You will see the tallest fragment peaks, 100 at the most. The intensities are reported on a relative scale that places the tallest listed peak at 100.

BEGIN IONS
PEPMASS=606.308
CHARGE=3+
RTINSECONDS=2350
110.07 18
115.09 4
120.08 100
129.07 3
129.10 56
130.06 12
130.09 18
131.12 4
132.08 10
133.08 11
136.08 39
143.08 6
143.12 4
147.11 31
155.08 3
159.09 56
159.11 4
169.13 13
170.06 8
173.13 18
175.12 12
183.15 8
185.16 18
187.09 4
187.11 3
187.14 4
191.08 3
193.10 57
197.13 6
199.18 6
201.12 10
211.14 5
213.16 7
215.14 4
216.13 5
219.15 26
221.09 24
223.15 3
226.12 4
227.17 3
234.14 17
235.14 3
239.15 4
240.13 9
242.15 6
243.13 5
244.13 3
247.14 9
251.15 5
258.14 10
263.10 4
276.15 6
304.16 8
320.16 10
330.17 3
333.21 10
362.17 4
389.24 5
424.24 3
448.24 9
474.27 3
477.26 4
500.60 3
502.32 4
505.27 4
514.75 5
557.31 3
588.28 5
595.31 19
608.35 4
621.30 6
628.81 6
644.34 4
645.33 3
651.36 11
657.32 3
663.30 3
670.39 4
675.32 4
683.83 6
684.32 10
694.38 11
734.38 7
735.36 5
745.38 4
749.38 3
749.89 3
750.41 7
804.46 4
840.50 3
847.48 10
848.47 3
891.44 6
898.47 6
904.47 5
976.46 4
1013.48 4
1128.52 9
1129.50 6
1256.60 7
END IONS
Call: GYVIQKDDGFVFDVSK
Match probability: 99%
Lower-ranked matches: none found
Chemical formula: C84H125N19O26
Calculated mass: 1815.9043 Da
Share of listed intensity explained: 56%
Backbone bonds with an ion: 13 of 15
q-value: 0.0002
Labelled peaks: 120.08 = immonium F | 129.10 = y1-H2O | 130.09 = y1-NH3 | 136.08 = immonium Y | 147.11 = y1 | 159.11 = int. VS-CO | 185.16 = int. VI-CO | 187.11 = int. VS | 193.10 = a2 | 213.16 = int. VI | 216.13 = y2-H2O | 219.15 = int. FV-CO | 221.09 = b2 | 234.14 = y2 | 242.15 = int. IQ | 244.13 = int. KD | 247.14 = int. FV | 263.10 = int. FD | 304.16 = int. GFV | 320.16 = b3 | 333.21 = y3 | 362.17 = int. VFD | 448.24 = y4 | 595.31 = y5 | 628.81 = y11++ | 683.83 = y12-H2O++ | 684.32 = y12-NH3++ | 694.38 = y6 | 749.38 = y13++ | 749.89 = y13++ isotope | 898.47 = y8 | 976.46 = b9 | 1013.48 = y9 | 1128.52 = y10 | 1256.60 = y11

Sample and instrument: Cleavage enzyme: trypsin. The peptide ions were fragmented by HCD; the mass spectrometer was Orbitrap Exploris 480.